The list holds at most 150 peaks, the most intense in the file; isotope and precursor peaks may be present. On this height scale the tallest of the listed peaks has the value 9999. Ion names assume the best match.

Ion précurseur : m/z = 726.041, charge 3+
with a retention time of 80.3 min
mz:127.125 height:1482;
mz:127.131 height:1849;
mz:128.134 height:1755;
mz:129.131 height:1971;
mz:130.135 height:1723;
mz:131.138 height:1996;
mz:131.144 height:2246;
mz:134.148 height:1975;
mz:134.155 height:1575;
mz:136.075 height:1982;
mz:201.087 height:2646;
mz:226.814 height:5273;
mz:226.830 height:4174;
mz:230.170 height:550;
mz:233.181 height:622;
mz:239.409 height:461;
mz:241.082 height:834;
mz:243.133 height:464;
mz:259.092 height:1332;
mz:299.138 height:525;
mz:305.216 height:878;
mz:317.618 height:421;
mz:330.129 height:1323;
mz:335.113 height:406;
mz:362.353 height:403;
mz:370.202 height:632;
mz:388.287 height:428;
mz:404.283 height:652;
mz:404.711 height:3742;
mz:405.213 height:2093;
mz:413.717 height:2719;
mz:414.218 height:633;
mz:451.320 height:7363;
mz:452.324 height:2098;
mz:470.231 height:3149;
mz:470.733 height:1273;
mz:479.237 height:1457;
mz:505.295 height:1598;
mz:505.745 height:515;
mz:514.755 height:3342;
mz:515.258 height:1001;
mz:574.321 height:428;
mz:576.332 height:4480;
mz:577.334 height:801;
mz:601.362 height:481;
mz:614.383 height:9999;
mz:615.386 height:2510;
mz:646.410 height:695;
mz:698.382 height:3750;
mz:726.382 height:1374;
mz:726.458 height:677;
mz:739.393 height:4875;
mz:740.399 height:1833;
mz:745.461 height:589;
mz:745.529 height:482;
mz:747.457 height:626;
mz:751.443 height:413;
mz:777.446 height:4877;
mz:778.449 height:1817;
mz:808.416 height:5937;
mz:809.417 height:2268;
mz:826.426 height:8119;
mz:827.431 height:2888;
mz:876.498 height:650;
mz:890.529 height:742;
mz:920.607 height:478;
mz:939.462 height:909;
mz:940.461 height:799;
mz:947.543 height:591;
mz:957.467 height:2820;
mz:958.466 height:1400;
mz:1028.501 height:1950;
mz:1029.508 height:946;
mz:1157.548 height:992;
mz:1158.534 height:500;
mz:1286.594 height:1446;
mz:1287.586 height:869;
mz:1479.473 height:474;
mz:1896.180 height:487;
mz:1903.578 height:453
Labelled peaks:
mz,ion
127.13,reporter ion
127.13,reporter ion
128.13,reporter ion
129.13,reporter ion
130.14,reporter ion
131.14,reporter ion
131.14,reporter ion
134.15,reporter ion
134.16,reporter ion
136.08,Y immonium
201.09,internal AE
241.08,internal EE-H2O
243.13,internal EL
259.09,internal EE
305.22,whole tag
330.13,internal AEE
451.32,y1
452.32,y1+i
505.30,b2
576.33,b3
577.33,b3+i
614.38,y2
615.39,y2+i
739.39,b4
740.40,b4+i
777.45,y3
778.45,y3+i
808.42,b5-H2O
809.42,b5-H2O+i
826.43,b5
827.43,b5+i
890.53,y4
939.46,b6-H2O
940.46,b6-H2O+i
957.47,b6
958.47,b6+i
1028.50,b7
1029.51,b7+i
1157.55,b8
1286.59,b9
Likeliest peptide: [+304.2071]-EAAYSMAEELYYK[+304.2071]
How sure: very high
Modified residues: a TMTpro tag on the N-terminus and a TMTpro tag on K13 | Molecular formula: C87[13C]14H152N16[15N]4O30S | Theoretical neutral mass: 2175.1055 Da | Matched intensity: 67% | Cleavages seen: 11 of 12 | Observed mass: 2175.101 Da | Order not shown by the fragments: E1-A2

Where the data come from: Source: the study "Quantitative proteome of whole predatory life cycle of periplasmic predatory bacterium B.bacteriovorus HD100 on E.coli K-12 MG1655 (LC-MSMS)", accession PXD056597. Organism: Bdellovibrio bacteriovorus HD100. Conditions of this sample: strain: HD100 and K-12 MG1655; material: cell pellet; genotype: wild type; medium: Ca/HEPES buffer. Digested with trypsin. The measurements were made on Orbitrap Fusion Lumos.